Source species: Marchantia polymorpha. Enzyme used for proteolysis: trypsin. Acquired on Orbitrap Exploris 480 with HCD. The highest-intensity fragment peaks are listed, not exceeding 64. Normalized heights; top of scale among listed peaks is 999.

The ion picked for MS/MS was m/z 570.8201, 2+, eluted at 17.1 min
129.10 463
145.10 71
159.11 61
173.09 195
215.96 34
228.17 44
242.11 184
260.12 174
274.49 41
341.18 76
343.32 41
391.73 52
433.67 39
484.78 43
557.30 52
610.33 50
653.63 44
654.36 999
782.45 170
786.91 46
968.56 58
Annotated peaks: 145.10 = a2+; 173.09 = b2+; 228.17 = VK internal; 242.11 = b3-H2O+; 260.12 = b3+; 341.18 = b4-H2O+; 391.73 = y7++; 484.78 = y9++; 557.30 = y5+; 654.36 = y6+; 782.45 = y7+; 968.56 = y9+
Candidates:
#1 TASVKPSPTPR [99%]
Chemical formula: C49H85N15O16 | Theoretical neutral mass: 1139.6299 Da | Precursor mass error: -3.7 ppm | Matched intensity: 72% | Bonds covered: 5 of 10 | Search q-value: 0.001 | From protein: THO complex subunit 5 (AXG93_2167s1200, A0A176W5A6) | Protein's organism: Marchantia polymorpha | Measured neutral mass: 1139.626 Da